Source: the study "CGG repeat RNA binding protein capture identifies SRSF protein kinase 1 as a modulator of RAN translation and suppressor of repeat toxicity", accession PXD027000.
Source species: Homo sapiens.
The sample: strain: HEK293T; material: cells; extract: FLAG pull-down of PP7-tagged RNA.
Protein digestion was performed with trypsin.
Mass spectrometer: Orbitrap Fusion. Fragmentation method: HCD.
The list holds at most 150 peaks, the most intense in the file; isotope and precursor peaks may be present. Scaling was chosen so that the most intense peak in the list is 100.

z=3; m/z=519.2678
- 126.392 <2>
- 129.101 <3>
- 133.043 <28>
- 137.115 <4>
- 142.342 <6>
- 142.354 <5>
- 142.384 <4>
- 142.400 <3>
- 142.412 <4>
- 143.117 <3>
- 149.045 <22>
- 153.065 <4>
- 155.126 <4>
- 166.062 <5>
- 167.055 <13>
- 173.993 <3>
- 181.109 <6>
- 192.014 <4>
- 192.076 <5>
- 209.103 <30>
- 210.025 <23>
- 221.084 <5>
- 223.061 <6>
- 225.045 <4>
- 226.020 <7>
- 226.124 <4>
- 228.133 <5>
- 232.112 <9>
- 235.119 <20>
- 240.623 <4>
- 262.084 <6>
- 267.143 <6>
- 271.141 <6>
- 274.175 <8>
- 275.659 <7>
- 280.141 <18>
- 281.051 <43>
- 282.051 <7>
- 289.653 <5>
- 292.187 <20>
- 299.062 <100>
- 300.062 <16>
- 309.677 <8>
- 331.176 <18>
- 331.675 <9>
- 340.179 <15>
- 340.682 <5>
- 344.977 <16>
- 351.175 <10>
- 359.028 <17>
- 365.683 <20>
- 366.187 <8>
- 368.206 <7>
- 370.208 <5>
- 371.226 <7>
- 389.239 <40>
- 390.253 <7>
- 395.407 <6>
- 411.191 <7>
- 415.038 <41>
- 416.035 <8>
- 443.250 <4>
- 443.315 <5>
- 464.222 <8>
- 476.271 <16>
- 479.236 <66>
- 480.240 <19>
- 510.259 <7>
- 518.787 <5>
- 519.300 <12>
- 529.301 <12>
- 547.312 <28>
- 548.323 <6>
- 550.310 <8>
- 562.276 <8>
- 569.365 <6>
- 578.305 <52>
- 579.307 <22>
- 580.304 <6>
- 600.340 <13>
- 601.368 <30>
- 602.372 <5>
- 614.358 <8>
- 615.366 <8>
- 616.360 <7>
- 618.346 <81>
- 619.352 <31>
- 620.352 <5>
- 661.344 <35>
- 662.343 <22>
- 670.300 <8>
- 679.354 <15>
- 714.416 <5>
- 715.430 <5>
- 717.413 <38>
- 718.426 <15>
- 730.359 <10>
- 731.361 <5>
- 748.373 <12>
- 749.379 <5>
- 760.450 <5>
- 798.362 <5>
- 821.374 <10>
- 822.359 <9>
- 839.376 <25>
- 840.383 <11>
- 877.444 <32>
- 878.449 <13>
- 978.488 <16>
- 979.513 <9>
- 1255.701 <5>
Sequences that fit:
* AHAAQVTC[Carbamidomethyl]VAASPHK[Label:13C(6)15N(2)] | 99%
Chemical formula: C59[13C]6H106N20[15N]2O20S | Share of listed intensity explained: 56% | Bond coverage: 13 of 14 | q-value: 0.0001 | Source protein: Methylosome protein WDR77 (WDR77, Q9BQA1) | Neutral mass: 1554.782 Da
Assignments: 133.043 -> imm C(cam), 137.115 -> y1-H2O, 155.126 -> y1, 181.109 -> a2, 209.103 -> b2, 228.133 -> int. QV, 235.119 -> int. PH, 262.084 -> int. TC[Carbamidomethyl], 271.141 -> int. AAQ, 274.175 -> y2-H2O, 280.141 -> b3, 289.653 -> b6++, 292.187 -> y2, 309.677 -> y6++, 331.176 -> b7-H2O++, 331.675 -> b7-H2O++ M+1, 340.179 -> b7++, 340.682 -> b7++ M+1, 351.175 -> b4, 370.208 -> int. AAQV, 371.226 -> y3-H2O, 389.239 -> y3, 411.191 -> b8-H2O++, 476.271 -> y4, 479.236 -> b5, 480.240 -> b5 M+1, 529.301 -> y5-H2O, 547.312 -> y5, 550.310 -> a6, 578.305 -> b6, 579.307 -> b6 M+1, 600.340 -> y6-H2O, 618.346 -> y6, 619.352 -> y6 M+1, 620.352 -> y6 M+2, 661.344 -> b7-H2O, 662.343 -> b7-H2O M+1, 679.354 -> b7, 717.413 -> y7, 821.374 -> b8-H2O, 822.359 -> b8-NH3, 839.376 -> b8, 840.383 -> b8 M+1, 877.444 -> y8, 878.449 -> y8 M+1, 978.488 -> y9